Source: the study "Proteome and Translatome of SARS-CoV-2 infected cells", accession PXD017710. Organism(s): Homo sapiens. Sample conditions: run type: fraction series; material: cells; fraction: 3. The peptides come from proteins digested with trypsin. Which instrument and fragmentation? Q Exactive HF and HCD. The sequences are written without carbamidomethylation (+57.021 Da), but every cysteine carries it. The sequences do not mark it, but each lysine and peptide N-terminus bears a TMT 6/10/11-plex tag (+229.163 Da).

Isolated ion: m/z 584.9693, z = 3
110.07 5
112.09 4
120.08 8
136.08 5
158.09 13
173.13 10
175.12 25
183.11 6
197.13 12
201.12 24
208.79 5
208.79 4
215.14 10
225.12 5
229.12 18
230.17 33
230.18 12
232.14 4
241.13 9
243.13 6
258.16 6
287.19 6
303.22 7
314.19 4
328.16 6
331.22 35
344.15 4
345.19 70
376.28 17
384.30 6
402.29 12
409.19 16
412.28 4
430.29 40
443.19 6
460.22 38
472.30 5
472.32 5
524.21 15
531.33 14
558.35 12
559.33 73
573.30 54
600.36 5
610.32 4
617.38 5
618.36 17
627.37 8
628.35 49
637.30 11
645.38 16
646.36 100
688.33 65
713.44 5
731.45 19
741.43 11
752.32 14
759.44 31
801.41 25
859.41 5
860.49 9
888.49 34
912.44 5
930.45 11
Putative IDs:
* TVQ[Deamidated]SLEIDLDSM[Oxidation]R | 98%
Chemical formula: C70[13C]4H126N17[15N]O28S
Monoisotopic mass: 1751.8814 Da
Error: +2.6 ppm
Share of listed intensity explained: 84%
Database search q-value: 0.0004
Organism: Homo sapiens
Measured neutral mass: 1751.886 Da
Stretches of unproven order: S11-M12
Peaks accounted for: 112.09 [imm R-17]; 158.09 [y1-17]; 173.13 [SL-28 internal]; 175.12 [y1]; 183.11 [SL-18 internal]; 201.12 [SL internal]; 215.14 [LE-28 internal]; 225.12 [LE-18 internal]; 229.12 [VQ[Deamidated] internal]; 230.17 [intact tag]; 243.13 [LE internal]; 258.16 [y2-64]; 303.22 [a1]; 331.22 [b1]; 344.15 [DLD internal]; 345.19 [y3-64]; 402.29 [a2]; 409.19 [y3]; 412.28 [b2-18]; 430.29 [b2]; 460.22 [y4-64]; 524.21 [y4]; 531.33 [a3]; 559.33 [b3]; 573.30 [y5-64]; 618.36 [a4]; 628.35 [b4-18]; 637.30 [y5]; 646.36 [b4]; 688.33 [y6-64]; 731.45 [a5]; 741.43 [b5-18]; 752.32 [y6]; 759.44 [b5]; 801.41 [y7-64]; 860.49 [a6]; 888.49 [b6]; 930.45 [y8-64]